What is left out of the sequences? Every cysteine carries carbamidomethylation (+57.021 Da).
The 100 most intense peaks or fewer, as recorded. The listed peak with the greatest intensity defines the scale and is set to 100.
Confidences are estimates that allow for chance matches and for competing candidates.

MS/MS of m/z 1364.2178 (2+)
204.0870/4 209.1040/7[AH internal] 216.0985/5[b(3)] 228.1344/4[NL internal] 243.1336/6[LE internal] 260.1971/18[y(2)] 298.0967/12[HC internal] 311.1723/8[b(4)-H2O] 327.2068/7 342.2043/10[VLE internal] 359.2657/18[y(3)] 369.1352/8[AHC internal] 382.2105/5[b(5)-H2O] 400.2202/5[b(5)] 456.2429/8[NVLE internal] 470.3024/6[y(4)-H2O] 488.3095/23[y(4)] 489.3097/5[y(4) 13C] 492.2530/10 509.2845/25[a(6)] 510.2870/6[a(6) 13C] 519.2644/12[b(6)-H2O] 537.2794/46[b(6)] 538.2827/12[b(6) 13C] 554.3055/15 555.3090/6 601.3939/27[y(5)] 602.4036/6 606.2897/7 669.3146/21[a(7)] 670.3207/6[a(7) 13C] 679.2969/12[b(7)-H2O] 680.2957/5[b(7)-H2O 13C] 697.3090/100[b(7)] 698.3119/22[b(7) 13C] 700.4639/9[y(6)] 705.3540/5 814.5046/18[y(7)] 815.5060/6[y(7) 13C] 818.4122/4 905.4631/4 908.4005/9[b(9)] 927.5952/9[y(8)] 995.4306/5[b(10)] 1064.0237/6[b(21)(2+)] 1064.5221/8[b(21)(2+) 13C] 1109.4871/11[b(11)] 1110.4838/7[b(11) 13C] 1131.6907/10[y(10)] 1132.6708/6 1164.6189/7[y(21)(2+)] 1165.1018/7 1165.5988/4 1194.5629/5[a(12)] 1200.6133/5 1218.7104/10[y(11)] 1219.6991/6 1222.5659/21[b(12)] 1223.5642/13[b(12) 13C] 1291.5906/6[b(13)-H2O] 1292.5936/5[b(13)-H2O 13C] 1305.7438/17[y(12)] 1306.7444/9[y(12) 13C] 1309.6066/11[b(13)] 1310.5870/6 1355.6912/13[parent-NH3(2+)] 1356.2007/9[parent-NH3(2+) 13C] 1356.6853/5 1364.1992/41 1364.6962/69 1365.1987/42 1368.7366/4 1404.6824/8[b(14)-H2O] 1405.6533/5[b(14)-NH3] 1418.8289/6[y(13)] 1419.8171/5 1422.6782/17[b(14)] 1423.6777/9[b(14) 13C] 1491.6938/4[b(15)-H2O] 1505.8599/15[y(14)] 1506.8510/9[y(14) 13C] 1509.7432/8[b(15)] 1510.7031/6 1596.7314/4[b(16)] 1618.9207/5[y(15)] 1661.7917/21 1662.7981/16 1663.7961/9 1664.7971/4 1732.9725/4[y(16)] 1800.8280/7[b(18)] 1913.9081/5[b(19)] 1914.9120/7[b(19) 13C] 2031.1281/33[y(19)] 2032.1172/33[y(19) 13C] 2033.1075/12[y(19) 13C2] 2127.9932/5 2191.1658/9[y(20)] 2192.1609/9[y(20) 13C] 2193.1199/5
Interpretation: GASIAHCPNSNLSLSSGFLNVLEVLK (0.99)
PTMs: only the fixed ones
Chemical formula: C119H195N33O38S
Mass error: +5.5 ppm
Source protein: Guanine deaminase (GDA, Q9Y2T3)
Taxon: Homo sapiens
Measured neutral mass: 2726.421 Da
Order taken from the database: G1-S3, I4-A5, P8-N9, G17-F18, L25-K26

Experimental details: The sample under study is from Homo sapiens. The sample: material: cell line; strain: OVCAR5. The protease used was trypsin. Fragmentation type: HCD.